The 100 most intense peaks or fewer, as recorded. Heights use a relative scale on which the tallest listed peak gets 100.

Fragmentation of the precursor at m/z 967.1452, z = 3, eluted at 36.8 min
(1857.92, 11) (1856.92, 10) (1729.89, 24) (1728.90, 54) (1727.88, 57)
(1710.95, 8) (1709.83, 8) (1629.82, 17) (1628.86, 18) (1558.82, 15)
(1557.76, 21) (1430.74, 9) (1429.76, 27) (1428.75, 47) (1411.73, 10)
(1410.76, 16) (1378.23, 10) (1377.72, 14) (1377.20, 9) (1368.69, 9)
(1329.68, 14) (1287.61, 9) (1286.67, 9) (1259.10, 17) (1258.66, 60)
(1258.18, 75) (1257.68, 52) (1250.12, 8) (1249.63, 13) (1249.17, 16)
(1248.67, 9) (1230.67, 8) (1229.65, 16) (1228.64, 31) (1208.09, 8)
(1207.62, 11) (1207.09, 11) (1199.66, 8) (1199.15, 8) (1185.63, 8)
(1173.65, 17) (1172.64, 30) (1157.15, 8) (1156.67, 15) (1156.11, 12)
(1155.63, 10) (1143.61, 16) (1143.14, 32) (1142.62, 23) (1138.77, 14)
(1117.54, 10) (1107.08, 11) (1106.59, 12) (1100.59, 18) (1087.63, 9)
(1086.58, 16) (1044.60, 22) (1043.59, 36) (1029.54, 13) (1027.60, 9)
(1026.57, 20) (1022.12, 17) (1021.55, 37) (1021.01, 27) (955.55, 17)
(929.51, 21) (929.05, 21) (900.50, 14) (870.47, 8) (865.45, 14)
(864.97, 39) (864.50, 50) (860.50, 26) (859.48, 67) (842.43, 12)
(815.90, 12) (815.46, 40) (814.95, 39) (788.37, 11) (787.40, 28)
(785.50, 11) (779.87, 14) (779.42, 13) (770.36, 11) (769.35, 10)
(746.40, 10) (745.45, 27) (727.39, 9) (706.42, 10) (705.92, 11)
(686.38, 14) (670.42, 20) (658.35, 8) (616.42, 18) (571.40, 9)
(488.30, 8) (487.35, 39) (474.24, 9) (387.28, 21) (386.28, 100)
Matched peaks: y4 (386.28) | y8 (859.48) | b17 (1727.88) | b17 M+1 (1728.90) | b24++ (1257.68) | b17++ (864.50) | b14 (1428.75) | y5 (487.35) | b16++ (814.95) | y10 (1043.59) | b12 (1228.64) | y11 (1172.64) | b14 M+1 (1429.76) | y7 (745.45) | b20++ (1021.01) | y8 M+1 (860.50) | b22++ (1142.62) | y10 M+1 (1044.60) | b15 (1557.76) | y4 M+1 (387.28) | b18++ (929.05) | b7 (670.42) | y10-NH3 (1026.57) | b16 (1628.86) | y6 (616.42) | b11 (1100.59) | b16 M+1 (1629.82) | y9-NH3 or b19-H2O++ (955.55) | y11 M+1 (1173.65) | b14-H2O (1410.76) | b12 M+1 (1229.65) | b15 M+1 (1558.82) | b13 (1329.68) | b9 or y17++ (900.50) | b10 (1029.54) | b15++ (779.42) | y8-NH3 (842.43) | b23++ (1207.09) | b15-H2O++ (770.36) | b8 (785.50) | b14-H2O++ (705.92) | b18 M+1 (1857.92) | b18 (1856.92) | y11-NH3 (1155.63) | b14-H2O M+1 (1411.73) | y7 M+1 (746.40) | b24-H2O++ (1248.67) | y7-H2O or y14-H2O++ (727.39) | b6 (571.40) | b27++ (1377.20) | y10-NH3 M+1 (1027.60) | y5 M+1 (488.30) | b17-H2O (1709.83) | b17-H2O M+1 (1710.95)
Interpretation: LASGEIVDDEAQTVEAVEAINEETPAAK
Certainty: 90%
Modified residues: none
Elemental formula: C122H199N31O50
Theoretical neutral mass: 2898.3982 Da
Explained intensity: 62%
Bonds covered: 18 of 27
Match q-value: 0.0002
Protein: Sugar (Glycoside-Pentoside-Hexuronide) transporter (Blon_2331, B7GNN3)
Species: Bifidobacterium longum
Neutral mass: 2898.414 Da

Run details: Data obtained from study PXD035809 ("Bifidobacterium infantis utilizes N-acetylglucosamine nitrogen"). Species in the dataset: Bifidobacterium longum subsp. infantis and Bifidobacterium longum subsp. infantis ATCC 15697 = JCM 1222 = DSM 20088. Conditions of this sample: strain: ATCC 15697 (UMA 272); material: cells; medium: modified MRS with L-cysteine 0.03% only; time: mid-exponential phase. Proteolysis was carried out with trypsin. The peptides were measured on Orbitrap Fusion. Fragment masses are of low resolution, good to about 0.5 m/z.